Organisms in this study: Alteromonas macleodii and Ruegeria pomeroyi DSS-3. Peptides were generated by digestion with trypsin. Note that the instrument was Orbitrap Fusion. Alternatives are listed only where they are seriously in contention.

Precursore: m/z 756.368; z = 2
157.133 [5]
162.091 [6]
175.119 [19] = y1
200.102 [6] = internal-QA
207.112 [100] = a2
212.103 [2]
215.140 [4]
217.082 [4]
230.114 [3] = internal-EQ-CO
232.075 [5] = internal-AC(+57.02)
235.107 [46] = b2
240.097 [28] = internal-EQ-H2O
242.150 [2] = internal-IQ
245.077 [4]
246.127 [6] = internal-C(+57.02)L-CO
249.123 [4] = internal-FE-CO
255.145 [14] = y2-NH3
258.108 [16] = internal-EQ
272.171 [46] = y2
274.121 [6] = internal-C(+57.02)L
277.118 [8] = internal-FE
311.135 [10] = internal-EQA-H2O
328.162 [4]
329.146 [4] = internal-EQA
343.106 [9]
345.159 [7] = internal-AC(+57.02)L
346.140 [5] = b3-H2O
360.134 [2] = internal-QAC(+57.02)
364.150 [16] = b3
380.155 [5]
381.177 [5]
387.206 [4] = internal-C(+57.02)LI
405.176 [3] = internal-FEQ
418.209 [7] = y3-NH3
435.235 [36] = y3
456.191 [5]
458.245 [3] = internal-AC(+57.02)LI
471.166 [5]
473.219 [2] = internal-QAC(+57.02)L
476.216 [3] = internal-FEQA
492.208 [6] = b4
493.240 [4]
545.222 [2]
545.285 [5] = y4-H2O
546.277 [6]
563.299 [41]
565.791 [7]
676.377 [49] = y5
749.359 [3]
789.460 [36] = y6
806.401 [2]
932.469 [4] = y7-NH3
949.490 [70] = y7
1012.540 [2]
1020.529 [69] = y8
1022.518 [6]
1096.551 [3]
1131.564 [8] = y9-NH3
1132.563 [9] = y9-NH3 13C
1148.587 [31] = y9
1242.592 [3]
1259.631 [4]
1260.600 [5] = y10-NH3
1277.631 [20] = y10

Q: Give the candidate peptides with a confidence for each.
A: SFEQAC(+57.02)LIQYPR
How sure: high, 99%

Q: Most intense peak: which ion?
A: The ion a2 accounts for m/z 207.112: the first 2 residues (SF), charge 1+, minus CO.

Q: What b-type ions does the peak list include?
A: b2, b3 and b4.

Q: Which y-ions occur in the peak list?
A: y1, y2, y3, y5, y6, y7, y8, y9 and y10.